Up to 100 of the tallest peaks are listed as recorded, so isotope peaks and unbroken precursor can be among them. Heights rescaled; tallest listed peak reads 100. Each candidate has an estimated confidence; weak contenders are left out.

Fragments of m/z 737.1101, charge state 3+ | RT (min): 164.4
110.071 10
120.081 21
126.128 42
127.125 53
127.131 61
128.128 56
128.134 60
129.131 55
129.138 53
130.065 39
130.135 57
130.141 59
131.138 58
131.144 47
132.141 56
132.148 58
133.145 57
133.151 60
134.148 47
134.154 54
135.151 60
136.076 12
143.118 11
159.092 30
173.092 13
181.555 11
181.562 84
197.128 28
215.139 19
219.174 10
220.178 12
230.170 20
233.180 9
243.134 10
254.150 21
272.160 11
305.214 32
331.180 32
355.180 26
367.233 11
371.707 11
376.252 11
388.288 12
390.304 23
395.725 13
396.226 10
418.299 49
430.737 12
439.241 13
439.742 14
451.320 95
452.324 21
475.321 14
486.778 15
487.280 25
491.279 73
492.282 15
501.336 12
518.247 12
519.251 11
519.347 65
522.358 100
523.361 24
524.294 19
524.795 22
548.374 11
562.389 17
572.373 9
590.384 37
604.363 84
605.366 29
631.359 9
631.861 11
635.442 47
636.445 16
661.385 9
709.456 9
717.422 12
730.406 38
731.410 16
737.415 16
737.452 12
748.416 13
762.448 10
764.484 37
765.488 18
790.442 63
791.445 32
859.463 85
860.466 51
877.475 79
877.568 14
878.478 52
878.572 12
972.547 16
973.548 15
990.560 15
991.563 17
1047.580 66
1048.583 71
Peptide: (tmtpro)-ADIWSLGITAIELAK(tmtpro) [0.99]
PTMs: a TMTpro tag on the N-terminus and a TMTpro tag on K15
Calculated mass: 2208.3015 Da
Share of listed intensity explained: 72%
Bonds covered: 12 of 14
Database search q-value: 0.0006
Observed mass: 2208.308 Da
Residues the ladder does not order: I8-A10
Peak identities:
m/z 126.128: tag reporter
m/z 127.125: tag reporter
m/z 127.131: tag reporter
m/z 128.128: tag reporter
m/z 128.134: tag reporter
m/z 129.131: tag reporter
m/z 129.138: tag reporter
m/z 130.135: tag reporter
m/z 130.141: tag reporter
m/z 131.138: tag reporter
m/z 131.144: tag reporter
m/z 132.141: tag reporter
m/z 132.148: tag reporter
m/z 133.145: tag reporter
m/z 133.151: tag reporter
m/z 134.148: tag reporter
m/z 134.154: tag reporter
m/z 135.151: tag reporter
m/z 159.092: Imm-W
m/z 173.092: int(TA)
m/z 197.128: int(IT-H2O)
m/z 215.139: int(IT)
m/z 243.134: int(IE)
m/z 254.150: int(GIT-H2O)
m/z 272.160: int(GIT)
m/z 305.214: tag ion
m/z 376.252: b1
m/z 451.320: y1
m/z 452.324: y1+i
m/z 491.279: b2
m/z 492.282: b2+i
m/z 522.358: y2
m/z 523.361: y2+i
m/z 604.363: b3
m/z 605.366: b3+i
m/z 635.442: y3
m/z 636.445: y3+i
m/z 762.448: a4
m/z 764.484: y4
m/z 765.488: y4+i
m/z 790.442: b4
m/z 791.445: b4+i
m/z 859.463: b5-H2O
m/z 860.466: b5-H2O+i
m/z 877.475: b5
m/z 877.568: y5
m/z 878.478: b5+i
m/z 878.572: y5+i
m/z 972.547: b6-H2O
m/z 973.548: b6-H2O+i
m/z 990.560: b6
m/z 991.563: b6+i
m/z 1047.580: b7
m/z 1048.583: b7+i

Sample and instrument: Source organism: Homo sapiens. Sample conditions: strain: HEK293T; material: cell lysate; extract: DBIA-labelled cysteine peptides, streptavidin enrichment. Enzyme used for proteolysis: trypsin. The instrument in this experiment was Orbitrap Eclipse; ions were fragmented by HCD.